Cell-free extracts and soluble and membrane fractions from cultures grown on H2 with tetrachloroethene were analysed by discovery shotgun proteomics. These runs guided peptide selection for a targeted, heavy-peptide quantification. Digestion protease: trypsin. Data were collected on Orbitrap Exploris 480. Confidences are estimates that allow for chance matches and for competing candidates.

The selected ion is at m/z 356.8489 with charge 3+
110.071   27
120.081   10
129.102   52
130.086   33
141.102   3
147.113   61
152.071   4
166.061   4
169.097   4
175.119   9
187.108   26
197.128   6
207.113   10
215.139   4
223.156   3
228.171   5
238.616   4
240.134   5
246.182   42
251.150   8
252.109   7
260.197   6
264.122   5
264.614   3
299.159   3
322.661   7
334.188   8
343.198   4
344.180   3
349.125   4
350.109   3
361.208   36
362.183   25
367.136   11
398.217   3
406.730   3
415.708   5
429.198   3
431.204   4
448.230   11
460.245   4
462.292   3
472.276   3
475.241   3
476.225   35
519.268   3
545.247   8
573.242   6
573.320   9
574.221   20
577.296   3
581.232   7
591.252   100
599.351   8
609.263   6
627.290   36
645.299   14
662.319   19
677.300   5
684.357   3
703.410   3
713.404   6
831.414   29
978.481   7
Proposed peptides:
  ELHNDVDVK [99%]
Modifications: none
Calculated monoisotopic mass: 1067.5247 Da
Error: +0.1 ppm
Explained intensity: 58%
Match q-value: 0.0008
Order not shown by the fragments: E1-D5
Fragment ions: 110.071 imm H | 129.102 y1-H2O | 130.086 y1-NH3 | 147.113 y1 | 215.139 a2 | 223.156 internal-LH-CO | 228.171 y2-H2O | 238.616 b4-H2O^2 | 246.182 y2 | 251.150 internal-LH | 252.109 internal-HN | 343.198 y3-H2O | 344.180 y3-NH3 | 361.208 y3 | 362.183 b3-H2O | 367.136 internal-HND | 429.198 internal-DVDV | 476.225 b4-H2O | 591.252 b5-H2O | 609.263 b5